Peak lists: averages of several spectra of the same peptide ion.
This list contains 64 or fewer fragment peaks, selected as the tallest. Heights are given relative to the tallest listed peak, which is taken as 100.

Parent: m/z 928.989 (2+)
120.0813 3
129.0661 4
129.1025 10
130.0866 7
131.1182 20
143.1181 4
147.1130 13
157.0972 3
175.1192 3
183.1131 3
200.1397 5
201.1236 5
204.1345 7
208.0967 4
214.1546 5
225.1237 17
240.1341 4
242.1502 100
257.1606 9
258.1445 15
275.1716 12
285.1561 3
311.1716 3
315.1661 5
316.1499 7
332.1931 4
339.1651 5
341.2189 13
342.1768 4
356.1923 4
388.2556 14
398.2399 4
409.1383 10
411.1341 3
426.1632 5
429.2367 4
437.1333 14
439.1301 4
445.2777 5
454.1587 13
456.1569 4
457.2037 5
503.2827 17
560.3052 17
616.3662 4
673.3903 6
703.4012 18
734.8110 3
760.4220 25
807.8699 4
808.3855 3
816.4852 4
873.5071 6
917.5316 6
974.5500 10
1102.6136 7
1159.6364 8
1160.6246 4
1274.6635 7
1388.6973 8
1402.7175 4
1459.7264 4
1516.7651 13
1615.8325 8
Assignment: IQVGANDNQTIT[GG]IDLK [99%]
PTMs: a diglycine remnant of ubiquitin on T12 | Chemical formula: C78H133N23O29 | Matched intensity: 47% | Cleavages seen: 10 of 15 | Source protein: Flagellin (fliC, P04949) | Protein positions: 146-161 | Order not fixed by the main ion series: I1-Q2, N8-Q9, T12-L15
Annotation: 129.0661 int. GA; 129.1025 y1-H2O; 130.0866 y1-NH3; 147.1130 y1; 157.0972 int. VG; 214.1546 a2; 225.1237 b2-NH3; 242.1502 b2; 285.1561 int. QVG; 341.2189 b3; 342.1768 int. VGAN; 356.1923 int. QVGA; 398.2399 b4; 703.4012 y5; 816.4852 y6; 917.5316 y7; 1159.6364 y9; 1160.6246 y9 13C; 1274.6635 y10; 1388.6973 y11; 1459.7264 y12; 1516.7651 y13; 1615.8325 y14

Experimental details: The sample material stems from Escherichia coli. The technique used to fragment the peptides was HCD.